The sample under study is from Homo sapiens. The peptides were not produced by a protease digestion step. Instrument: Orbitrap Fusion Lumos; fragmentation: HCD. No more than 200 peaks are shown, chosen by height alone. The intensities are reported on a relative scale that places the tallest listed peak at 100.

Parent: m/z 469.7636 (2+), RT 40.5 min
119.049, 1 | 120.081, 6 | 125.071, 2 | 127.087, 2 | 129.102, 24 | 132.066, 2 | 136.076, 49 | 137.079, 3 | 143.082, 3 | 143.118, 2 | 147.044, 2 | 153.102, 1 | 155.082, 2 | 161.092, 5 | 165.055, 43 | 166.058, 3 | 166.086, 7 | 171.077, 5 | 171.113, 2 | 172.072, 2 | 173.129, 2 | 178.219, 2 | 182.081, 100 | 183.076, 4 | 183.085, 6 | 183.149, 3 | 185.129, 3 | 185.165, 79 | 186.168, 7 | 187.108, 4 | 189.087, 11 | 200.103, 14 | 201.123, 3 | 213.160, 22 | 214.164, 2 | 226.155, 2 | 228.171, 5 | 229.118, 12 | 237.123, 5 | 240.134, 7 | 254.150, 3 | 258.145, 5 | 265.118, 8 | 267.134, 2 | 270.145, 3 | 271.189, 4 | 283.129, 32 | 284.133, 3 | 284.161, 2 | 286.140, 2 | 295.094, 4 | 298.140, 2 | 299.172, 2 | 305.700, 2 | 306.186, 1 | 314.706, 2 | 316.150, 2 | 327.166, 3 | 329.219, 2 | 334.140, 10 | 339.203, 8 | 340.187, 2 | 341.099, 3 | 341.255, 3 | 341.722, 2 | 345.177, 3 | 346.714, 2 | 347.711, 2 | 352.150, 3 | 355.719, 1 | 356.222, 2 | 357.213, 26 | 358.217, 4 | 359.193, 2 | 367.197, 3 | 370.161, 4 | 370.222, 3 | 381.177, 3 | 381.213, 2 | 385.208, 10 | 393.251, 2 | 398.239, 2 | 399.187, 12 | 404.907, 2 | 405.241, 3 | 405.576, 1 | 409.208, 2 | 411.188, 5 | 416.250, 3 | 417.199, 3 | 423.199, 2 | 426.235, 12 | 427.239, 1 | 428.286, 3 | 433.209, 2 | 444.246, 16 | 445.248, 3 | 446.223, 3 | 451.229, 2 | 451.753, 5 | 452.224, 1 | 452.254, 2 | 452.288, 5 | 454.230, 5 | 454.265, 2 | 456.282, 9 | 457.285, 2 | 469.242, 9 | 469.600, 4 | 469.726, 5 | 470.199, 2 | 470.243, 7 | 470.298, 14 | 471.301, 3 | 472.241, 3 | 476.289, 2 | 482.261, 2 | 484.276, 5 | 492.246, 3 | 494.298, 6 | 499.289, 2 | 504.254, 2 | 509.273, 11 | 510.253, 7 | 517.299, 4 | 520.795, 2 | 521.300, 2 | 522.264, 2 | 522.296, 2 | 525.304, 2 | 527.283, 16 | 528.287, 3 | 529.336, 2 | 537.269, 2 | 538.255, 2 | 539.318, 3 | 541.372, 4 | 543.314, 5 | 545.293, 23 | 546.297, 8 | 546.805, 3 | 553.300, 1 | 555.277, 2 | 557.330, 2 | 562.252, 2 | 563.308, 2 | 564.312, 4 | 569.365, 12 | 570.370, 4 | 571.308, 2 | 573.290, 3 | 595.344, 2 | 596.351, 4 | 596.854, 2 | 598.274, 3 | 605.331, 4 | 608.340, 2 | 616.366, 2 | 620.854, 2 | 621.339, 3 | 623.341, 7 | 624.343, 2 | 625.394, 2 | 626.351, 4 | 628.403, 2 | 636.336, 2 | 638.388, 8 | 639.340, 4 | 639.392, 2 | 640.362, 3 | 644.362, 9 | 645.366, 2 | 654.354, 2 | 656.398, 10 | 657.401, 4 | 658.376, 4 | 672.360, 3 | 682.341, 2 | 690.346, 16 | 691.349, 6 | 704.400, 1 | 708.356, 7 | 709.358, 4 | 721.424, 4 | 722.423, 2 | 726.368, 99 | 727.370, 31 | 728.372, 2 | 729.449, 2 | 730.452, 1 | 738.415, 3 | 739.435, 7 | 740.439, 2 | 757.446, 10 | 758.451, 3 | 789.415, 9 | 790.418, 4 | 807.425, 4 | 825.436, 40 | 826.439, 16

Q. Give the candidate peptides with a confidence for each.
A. IVKEVSTY [very high]

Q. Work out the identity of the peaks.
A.
immonium Y: 136.076
immonium Y isotope: 137.079
int. ST-CO: 161.092
int. ST-H2O: 171.077
y1: 182.081
y1 isotope: 183.085
a2: 185.165
a2 isotope: 186.168
int. VS: 187.108
int. ST: 189.087
int. EV-CO: 201.123
b2: 213.160
b2 isotope: 214.164
int. VK: 228.171
int. EV: 229.118
int. KE-H2O: 240.134
int. KE: 258.145
y2-H2O: 265.118
y2: 283.129
y2 isotope: 284.133
int. EVS-H2O: 298.140
int. EVS: 316.150
int. VKE-H2O: 339.203
b3: 341.255
y3-H2O: 352.150
int. VKE: 357.213
int. VKE isotope: 358.217
y3: 370.161
b7-H2O++: 370.222
int. EVST: 417.199
int. KEVS: 444.246
int. KEVS isotope: 445.248
b4-H2O: 452.288
int. VKEV: 456.282
int. VKEV isotope: 457.285
a5: 541.372
b5: 569.365
b5 isotope: 570.370
y5: 598.274
a6: 628.403
b6-H2O: 638.388
b6-H2O isotope: 639.392
b6: 656.398
b6 isotope: 657.401
y6-H2O: 708.356
y6-H2O isotope: 709.358
y6: 726.368
y6 isotope: 727.370
y6 2nd isotope: 728.372
a7: 729.449
a7 isotope: 730.452
b7-H2O: 739.435
b7-H2O isotope: 740.439
b7: 757.446
b7 isotope: 758.451
y7-H2O: 807.425
y7: 825.436
y7 isotope: 826.439